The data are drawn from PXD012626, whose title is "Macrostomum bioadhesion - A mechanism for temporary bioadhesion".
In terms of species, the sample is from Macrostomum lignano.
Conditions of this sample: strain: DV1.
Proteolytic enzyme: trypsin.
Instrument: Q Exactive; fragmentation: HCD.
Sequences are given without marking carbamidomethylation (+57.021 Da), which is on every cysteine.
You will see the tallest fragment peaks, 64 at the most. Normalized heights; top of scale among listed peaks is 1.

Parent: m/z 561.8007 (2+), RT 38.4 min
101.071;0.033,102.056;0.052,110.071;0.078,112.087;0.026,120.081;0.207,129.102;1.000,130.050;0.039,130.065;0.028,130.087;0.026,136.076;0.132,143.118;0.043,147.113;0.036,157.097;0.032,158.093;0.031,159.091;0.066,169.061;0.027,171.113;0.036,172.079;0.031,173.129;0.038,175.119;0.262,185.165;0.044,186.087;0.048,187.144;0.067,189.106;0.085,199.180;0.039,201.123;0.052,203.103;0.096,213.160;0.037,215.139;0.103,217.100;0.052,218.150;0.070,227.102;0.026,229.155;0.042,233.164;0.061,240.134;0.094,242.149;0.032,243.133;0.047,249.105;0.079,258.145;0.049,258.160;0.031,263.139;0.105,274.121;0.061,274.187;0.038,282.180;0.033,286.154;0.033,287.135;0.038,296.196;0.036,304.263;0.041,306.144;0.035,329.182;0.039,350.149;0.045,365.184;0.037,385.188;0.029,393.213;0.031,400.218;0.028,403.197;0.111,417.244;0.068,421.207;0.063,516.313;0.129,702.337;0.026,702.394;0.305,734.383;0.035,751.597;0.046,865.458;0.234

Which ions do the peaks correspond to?
102.056 = a1, 112.087 = immonium R-NH3, 130.050 = b1, 136.076 = immonium Y, 158.093 = y1-NH3, 159.091 = immonium W, 175.119 = y1, 240.134 = b2-H2O, 258.145 = b2, 286.154 = y2-H2O, 287.135 = y2-NH3, 393.213 = a3, 400.218 = y3-NH3, 403.197 = b3-H2O, 417.244 = y3, 421.207 = b3, 516.313 = y4, 702.394 = y5, 865.458 = y6

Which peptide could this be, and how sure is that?
(ac)-SKYWVIER (99%)

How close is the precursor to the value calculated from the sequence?
Theoretical m/z 561.8007; mass error -0.1 ppm.

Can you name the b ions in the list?
b1, b2 and b3.

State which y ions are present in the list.
y1, y3, y4, y5 and y6.

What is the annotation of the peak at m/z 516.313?
Ion: y4. m/z: 516.313. Corresponds to the last 4 residues (VIER), charge 1+.